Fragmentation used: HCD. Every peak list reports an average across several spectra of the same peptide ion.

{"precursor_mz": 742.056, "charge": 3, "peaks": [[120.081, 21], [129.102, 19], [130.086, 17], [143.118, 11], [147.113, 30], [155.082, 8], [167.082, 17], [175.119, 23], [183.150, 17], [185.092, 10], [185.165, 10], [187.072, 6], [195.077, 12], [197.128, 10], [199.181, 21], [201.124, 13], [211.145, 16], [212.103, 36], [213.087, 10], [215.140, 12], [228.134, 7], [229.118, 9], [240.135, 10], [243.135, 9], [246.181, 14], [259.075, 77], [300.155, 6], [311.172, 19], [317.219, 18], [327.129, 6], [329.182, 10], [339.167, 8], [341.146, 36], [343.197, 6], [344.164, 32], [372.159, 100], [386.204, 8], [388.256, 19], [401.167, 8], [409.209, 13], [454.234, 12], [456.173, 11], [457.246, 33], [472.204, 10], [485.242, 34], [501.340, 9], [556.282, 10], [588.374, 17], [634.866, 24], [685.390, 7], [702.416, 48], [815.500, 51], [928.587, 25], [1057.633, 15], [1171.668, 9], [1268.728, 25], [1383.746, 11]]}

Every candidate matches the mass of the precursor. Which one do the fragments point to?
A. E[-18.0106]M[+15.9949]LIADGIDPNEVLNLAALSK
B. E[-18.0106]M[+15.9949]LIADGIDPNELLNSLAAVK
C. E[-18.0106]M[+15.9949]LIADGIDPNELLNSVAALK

Candidate B.

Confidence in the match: 0.99
Fragment ions: [(372.159, "b3"), (259.075, "b2"), (815.500, "y8"), (702.416, "y7"), (341.146, "internal PNE"), (212.103, "internal PN"), (485.242, "b4"), (457.246, "a4"), (344.164, "a3"), (147.113, "y1"), (928.587, "y9"), (1268.728, "y12"), (634.866, "y12++"), (129.102, "y1-H2O"), (388.256, "y4"), (317.219, "y3"), (130.086, "y1-NH3"), (588.374, "y6"), (1057.633, "y10"), (246.181, "y2"), (201.124, "internal SL"), (195.077, "b2-CH4SO"), (215.140, "internal EL-CO"), (454.234, "internal PNEL"), (456.173, "internal DPNE"), (1383.746, "y13"), (185.092, "internal DP-CO"), (556.282, "b5"), (213.087, "internal DP"), (229.118, "internal ID"), (243.135, "internal EL"), (1171.668, "y11"), (501.340, "y5"), (401.167, "internal DGID"), (386.204, "internal NSLA"), (685.390, "y7-NH3"), (228.134, "internal LN"), (187.072, "internal AD"), (300.155, "internal IAD"), (343.197, "y7-NH3++"), (327.129, "internal DPN")]